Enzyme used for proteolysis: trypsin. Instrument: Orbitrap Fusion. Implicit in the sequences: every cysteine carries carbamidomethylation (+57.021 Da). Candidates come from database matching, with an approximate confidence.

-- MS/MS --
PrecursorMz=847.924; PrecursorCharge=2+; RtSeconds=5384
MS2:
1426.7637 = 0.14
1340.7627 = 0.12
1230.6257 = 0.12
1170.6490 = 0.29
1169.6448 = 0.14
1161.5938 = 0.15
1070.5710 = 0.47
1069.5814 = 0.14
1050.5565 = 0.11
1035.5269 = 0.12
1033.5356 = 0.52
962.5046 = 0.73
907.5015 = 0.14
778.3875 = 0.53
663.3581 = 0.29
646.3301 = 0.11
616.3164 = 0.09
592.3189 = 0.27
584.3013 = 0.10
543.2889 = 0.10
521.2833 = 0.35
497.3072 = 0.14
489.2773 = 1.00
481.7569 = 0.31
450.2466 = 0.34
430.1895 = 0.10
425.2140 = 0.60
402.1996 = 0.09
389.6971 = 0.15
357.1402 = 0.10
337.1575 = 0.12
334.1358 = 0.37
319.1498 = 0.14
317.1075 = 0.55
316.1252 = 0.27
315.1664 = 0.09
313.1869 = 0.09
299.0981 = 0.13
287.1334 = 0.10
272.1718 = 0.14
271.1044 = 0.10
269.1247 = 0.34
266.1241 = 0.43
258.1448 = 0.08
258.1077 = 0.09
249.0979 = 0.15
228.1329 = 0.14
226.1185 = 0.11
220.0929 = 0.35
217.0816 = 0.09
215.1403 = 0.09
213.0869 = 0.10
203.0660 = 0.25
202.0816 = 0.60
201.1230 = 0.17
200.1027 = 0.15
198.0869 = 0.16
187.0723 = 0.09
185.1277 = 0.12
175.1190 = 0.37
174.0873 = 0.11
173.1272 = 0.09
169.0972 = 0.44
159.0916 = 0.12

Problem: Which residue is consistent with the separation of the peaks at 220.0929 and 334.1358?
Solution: A residue mass of 114.0429, that of asparagine (N), matches the observed gap of 114.0429.

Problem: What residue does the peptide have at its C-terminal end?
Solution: N (asparagine).

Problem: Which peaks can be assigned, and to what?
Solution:
962.5046: b10
425.2140: b9(2+)
202.0816: y2-H2O
317.1075: y3-NH3
778.3875: b8
1033.5356: b11
266.1241: b2
334.1358: y3
220.0929: y2
521.2833: b5
450.2466: b4
269.1247: internal AQS-H2O
481.7569: b10(2+)
663.3581: b7
592.3189: b6
316.1252: y3-H2O
203.0660: y2-NH3
201.1230: internal SL
1161.5938: b12
249.0979: b2-NH3
389.6971: b8(2+)
200.1027: internal QA
319.1498: b3-H2O
228.1329: internal LN
1230.6257: b13-H2O
185.1277: internal AI
646.3301: b7-NH3
430.1895: y4-NH3
287.1334: internal AQS
187.0723: internal AD
313.1869: internal QAI
315.1664: internal SLN
173.1272: internal SL-CO
402.1996: internal SLNS
258.1077: internal AAD

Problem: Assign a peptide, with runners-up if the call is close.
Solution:
#1 HQAIAAADALAQSLNSN, probability 0.99

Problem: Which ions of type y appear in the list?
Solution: y2 and y3.

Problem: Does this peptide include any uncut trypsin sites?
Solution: Zero.